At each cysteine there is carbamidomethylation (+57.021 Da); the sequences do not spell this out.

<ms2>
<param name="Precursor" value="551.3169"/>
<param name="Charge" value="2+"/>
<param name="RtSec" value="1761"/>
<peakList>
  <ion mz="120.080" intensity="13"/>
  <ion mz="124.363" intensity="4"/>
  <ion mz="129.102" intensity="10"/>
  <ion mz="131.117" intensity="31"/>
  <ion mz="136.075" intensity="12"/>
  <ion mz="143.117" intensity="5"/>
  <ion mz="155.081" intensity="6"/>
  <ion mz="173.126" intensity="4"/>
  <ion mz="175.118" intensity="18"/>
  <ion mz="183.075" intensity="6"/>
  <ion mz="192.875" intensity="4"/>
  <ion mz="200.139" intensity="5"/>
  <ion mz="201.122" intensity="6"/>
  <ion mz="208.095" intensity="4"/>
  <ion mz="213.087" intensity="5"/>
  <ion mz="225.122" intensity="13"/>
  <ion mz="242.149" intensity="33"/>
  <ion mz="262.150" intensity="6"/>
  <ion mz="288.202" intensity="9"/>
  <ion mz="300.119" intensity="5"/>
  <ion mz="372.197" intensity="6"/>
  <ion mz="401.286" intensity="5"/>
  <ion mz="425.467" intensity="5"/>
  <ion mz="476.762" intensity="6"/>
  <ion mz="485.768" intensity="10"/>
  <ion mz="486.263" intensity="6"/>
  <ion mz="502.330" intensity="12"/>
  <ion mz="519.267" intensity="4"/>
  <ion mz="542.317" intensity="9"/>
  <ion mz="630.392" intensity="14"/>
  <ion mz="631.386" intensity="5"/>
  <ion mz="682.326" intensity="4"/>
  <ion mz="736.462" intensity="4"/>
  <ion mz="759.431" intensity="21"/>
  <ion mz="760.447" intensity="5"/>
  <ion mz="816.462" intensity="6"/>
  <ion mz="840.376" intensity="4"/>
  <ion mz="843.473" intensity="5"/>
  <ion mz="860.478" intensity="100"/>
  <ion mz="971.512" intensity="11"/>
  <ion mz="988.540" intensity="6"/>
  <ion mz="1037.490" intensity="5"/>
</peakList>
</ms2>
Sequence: LQTEQTLLR 99%
Precursor error: +0.2 ppm
Matched intensity: 59%
Bond coverage: 8 of 8
Protein match: YqaJ domain-containing protein (CELE_F33E2.5, O01702)
Position in protein: 160-168
Protein's organism: Caenorhabditis elegans
Neutral mass: 1100.619 Da
Fragment ions:
y1	175.12
b2-NH3	225.12
b2	242.15
y2	288.20
y3	401.29
y8-H2O²⁺	485.77
y8-NH3²⁺	486.26
y4	502.33
precursor-H2O²⁺	542.32
y5	630.39
y6	759.43
y7	860.48
y8-NH3	971.51
y8	988.54

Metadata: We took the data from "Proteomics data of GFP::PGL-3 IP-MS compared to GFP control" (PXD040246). Organism(s): Caenorhabditis elegans. Sample conditions: material: embryos; treatment: heat stress (26 °C); extract: GFP-Trap immunoprecipitation. Protease: trypsin. For these measurements the instrument was Orbitrap Exploris 480 and fragmentation was done by HCD.